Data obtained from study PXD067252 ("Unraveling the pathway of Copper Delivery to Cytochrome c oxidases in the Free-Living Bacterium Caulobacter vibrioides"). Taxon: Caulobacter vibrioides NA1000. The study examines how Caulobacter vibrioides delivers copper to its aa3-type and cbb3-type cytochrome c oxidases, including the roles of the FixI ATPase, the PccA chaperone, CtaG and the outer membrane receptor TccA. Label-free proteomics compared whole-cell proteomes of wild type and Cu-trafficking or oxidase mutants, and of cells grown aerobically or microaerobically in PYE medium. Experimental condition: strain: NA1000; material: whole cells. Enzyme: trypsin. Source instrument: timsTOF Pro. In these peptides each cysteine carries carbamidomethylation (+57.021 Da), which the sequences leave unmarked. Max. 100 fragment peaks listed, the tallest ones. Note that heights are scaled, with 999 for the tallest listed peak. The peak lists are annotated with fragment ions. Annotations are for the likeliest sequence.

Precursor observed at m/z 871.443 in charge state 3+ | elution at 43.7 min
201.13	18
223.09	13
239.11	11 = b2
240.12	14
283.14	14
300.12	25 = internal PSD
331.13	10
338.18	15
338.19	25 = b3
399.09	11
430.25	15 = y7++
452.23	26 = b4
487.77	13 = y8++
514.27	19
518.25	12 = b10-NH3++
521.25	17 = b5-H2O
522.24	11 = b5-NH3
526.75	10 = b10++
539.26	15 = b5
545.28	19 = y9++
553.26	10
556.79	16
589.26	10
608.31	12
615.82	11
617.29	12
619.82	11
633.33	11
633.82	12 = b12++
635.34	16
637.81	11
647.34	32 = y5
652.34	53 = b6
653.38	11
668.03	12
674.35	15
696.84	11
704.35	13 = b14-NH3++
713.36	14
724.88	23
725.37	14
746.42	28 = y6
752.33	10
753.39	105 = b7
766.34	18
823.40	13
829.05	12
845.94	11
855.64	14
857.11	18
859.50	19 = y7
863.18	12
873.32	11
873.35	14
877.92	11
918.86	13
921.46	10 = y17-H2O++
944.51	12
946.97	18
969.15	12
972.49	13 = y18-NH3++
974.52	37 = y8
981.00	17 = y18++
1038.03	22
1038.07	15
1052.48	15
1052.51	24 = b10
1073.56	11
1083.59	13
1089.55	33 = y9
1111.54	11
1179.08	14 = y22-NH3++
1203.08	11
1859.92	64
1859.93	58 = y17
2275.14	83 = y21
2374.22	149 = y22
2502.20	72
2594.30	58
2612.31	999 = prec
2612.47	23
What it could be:
1) THVNSLTPSDITSAVDDIVENTKR: 99%
Modified residues: none
Molecular formula: C109H182N32O42
Monoisotopic mass: 2611.3089 Da
Matched intensity: 69%
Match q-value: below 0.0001
Observed mass: 2611.307 Da
Order taken from the database: T1-H2, P8-D10, I11-T12, S13-V15, E20-R24